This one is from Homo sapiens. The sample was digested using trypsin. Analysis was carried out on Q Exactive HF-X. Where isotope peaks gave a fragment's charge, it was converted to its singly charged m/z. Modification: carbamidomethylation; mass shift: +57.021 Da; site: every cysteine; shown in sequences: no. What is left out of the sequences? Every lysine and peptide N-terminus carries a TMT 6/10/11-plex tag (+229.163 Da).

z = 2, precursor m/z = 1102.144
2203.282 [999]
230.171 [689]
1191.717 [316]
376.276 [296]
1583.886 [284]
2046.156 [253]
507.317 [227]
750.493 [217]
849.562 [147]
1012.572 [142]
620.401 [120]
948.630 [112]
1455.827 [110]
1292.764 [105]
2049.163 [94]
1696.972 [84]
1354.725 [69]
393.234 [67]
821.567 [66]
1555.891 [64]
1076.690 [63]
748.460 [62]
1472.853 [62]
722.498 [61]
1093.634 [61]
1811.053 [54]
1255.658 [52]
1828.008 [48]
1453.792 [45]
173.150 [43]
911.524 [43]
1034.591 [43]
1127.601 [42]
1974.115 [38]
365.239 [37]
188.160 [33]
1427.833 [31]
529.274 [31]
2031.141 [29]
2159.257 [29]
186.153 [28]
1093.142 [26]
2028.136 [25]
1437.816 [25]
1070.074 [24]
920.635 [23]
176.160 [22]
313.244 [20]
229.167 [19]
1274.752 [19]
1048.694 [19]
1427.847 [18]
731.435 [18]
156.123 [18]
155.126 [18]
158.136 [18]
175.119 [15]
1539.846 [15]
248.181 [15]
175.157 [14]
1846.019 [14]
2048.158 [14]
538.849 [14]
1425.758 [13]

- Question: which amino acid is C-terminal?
  Residue: lysine (K).

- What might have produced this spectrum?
  YKVVQDTYQIMK, 0.99

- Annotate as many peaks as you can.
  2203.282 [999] precursor
230.171 [689] tag ion
1191.717 [316] b6
376.276 [296] y1
1583.886 [284] b9
2046.156 [253] unassigned
507.317 [227] y2
750.493 [217] b2
849.562 [147] b3
1012.572 [142] y6
620.401 [120] y3
948.630 [112] b4
1455.827 [110] b8
1292.764 [105] b7
2049.163 [94] unassigned
1696.972 [84] b10
1354.725 [69] y9
393.234 [67] b1
821.567 [66] a3
1555.891 [64] a9
1076.690 [63] b5
748.460 [62] y4
1472.853 [62] unassigned
722.498 [61] a2
1093.634 [61] precursor-NH3^2+
1811.053 [54] y11
1255.658 [52] y8
1828.008 [48] b11
1453.792 [45] y10
173.150 [43] unassigned
911.524 [43] y5
1034.591 [43] unassigned
1127.601 [42] y7
1974.115 [38] unassigned
365.239 [37] a1
188.160 [33] unassigned
1427.833 [31] a8
529.274 [31] unassigned
2031.141 [29] unassigned
2159.257 [29] unassigned
186.153 [28] unassigned
1093.142 [26] precursor-H2O^2+
2028.136 [25] unassigned
1437.816 [25] b8-H2O
1070.074 [24] unassigned
920.635 [23] a4
176.160 [22] unassigned
313.244 [20] unassigned
229.167 [19] unassigned
1274.752 [19] b7-H2O
1048.694 [19] a5
1427.847 [18] unassigned
731.435 [18] y4-NH3
156.123 [18] unassigned
155.126 [18] unassigned
158.136 [18] unassigned
175.119 [15] unassigned
1539.846 [15] unassigned
248.181 [15] unassigned
175.157 [14] unassigned
1846.019 [14] unassigned
2048.158 [14] unassigned
538.849 [14] unassigned
1425.758 [13] unassigned

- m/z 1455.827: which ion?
  What appears at m/z 1455.827 is b8, namely the first 8 residues (YKVVQDTY), charge 1+.

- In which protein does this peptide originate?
  Hepatocyte growth factor-regulated tyrosine kinase substrate (HGS, O14964), residues 125 to 136.

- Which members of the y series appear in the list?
  y1, y2, y3, y4, y5, y6, y7, y8, y9, y10 and y11.

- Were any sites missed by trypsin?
  Cleavage was missed after K2, for a total of 1.